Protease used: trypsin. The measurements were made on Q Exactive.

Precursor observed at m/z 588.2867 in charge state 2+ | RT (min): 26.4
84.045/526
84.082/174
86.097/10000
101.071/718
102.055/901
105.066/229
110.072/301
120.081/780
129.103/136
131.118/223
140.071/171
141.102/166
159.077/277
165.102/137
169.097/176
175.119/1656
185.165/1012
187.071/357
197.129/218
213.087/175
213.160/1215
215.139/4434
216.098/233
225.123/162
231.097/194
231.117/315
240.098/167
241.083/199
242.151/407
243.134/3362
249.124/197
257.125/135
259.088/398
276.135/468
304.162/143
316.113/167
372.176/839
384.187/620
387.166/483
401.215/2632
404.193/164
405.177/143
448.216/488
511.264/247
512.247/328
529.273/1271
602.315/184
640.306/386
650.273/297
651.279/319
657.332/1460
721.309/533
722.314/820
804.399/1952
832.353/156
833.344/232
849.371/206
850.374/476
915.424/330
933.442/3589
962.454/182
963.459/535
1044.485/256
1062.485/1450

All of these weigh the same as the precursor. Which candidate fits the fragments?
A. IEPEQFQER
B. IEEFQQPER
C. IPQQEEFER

Answer: B
Matched b and y ions stand at 5 for A, 10 for B and 3 for C.

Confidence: firm
Identified fragments: y1 (175.119), y2 (304.162), y3 (401.215), y4 (529.273), y5 (657.332), y6 (804.399), y7 (933.442), y8 (1062.485), b2 (243.134), b3 (372.176), y3-NH3 (384.187), y4-H2O (511.264), y4-NH3 (512.247), y5-NH3 (640.306), y7-H2O (915.424), y8-H2O (1044.485), b2-H2O (225.123), a2 (215.139), internal QQ (257.125), internal FQ (276.135), internal EFQ-H2O (387.166), internal FQQ (404.193), internal EFQ (405.177), Imm-E-H2O (84.045), Imm-L/I (86.097), Imm-Q (101.071), Imm-E (102.055), Imm-F (120.081)
Probable second peptide in the scan: VLLQASDGSER, 2+, precursor 587.80. Ions: b2 (213.160), y4 (448.216), y6 (650.273), y7 (721.309), y8 (849.371), y9 (962.454)